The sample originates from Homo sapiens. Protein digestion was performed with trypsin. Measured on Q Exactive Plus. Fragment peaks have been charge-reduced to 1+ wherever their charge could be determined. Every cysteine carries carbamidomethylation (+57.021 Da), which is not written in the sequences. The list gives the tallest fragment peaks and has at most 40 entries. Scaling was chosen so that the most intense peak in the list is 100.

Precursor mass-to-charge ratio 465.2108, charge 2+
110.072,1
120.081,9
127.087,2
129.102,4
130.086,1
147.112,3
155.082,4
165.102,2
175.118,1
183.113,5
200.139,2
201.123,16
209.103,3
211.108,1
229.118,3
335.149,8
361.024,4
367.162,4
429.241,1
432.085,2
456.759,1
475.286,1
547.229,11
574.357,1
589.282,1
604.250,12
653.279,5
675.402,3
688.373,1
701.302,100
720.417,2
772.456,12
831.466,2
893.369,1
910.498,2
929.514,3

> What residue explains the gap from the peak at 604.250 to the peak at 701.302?
Taking the difference yields 97.052, in agreement with proline (P), residue mass 97.053.

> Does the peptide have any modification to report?
No, none to report.

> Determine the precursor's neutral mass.
That works out to 928.407 Da: (m/z − 1.00728) × 2.

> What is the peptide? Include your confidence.
  EVPGPDCR, very high

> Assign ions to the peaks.
mz,ion
175.118,y1
335.149,y2
547.229,y4
604.250,y5
701.302,y6
229.118,b2
211.108,b2-H2O
201.123,a2
127.087,internal-PG-CO
155.082,internal-PG
367.162,internal-PGPD

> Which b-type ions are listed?
b2.

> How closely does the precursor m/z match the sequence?
The m/z should be 465.2109 in theory, so the error is -0.2 ppm.

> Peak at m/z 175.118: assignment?
m/z 175.118: y1, the last residue (R), charge 1+.